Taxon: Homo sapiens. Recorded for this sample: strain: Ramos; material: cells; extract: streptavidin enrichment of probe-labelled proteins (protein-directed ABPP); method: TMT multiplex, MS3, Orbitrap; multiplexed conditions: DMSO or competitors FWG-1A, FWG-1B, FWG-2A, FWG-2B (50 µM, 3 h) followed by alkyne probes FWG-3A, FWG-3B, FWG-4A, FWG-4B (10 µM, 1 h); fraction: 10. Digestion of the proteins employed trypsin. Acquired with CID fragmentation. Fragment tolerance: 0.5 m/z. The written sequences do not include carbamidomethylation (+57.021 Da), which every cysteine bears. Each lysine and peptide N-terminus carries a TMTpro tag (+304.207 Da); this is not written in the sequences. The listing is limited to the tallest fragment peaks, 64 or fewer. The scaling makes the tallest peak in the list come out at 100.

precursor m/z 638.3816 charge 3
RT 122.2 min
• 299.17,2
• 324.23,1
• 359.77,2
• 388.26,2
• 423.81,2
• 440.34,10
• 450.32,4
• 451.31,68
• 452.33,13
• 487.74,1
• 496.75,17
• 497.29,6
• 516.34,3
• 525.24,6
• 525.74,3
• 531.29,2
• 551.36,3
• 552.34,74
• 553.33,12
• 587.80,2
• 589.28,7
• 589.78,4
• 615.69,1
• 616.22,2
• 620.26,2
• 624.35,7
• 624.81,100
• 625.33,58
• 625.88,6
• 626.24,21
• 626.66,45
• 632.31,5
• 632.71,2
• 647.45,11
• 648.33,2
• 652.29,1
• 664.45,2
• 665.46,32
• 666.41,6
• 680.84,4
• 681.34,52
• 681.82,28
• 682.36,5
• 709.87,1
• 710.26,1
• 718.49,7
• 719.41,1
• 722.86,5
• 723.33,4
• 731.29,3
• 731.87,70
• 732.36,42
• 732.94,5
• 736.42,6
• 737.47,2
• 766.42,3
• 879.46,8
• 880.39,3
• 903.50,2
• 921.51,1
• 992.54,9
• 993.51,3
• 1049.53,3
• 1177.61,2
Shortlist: {"AFENLLGQALTK": "99%"}
Calculated mass: 1912.1279 Da
Error: -2.6 ppm
Intensity explained: 67%
Cleavages seen: 9 of 11
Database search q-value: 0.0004
Source protein: LIM domain only protein 7 (LMO7, Q8WWI1)
Residues: 195-206
Organism: Homo sapiens
Interpreted peaks:
451.31 y1 +K
552.34 y2 +T
665.46 y3 +L
736.42 y4 +A
921.51 y6 +GQ
652.29 b3 +AFE
766.42 b4 +N
879.46 b5 +L
440.34 b5 2+
992.54 b6 +L
496.75 b6 2+
1049.53 b7 +G
525.24 b7 2+
1177.61 b8 +Q
589.28 b8 2+
624.81 b9 2+ +A
681.34 b10 2+ +L
731.87 b11 2+ +T
647.45 y3-H2O
718.49 y4-H2O
903.50 y6-H2O
516.34 b7-H2O 2+
722.86 b11-H2O 2+
624.35 a3
452.33 y1 isotope
553.33 y2 isotope
648.33 y3-H2O isotope
666.41 y3 isotope
719.41 y4-H2O isotope
737.47 y4 isotope
880.39 b5 isotope
993.51 b6 isotope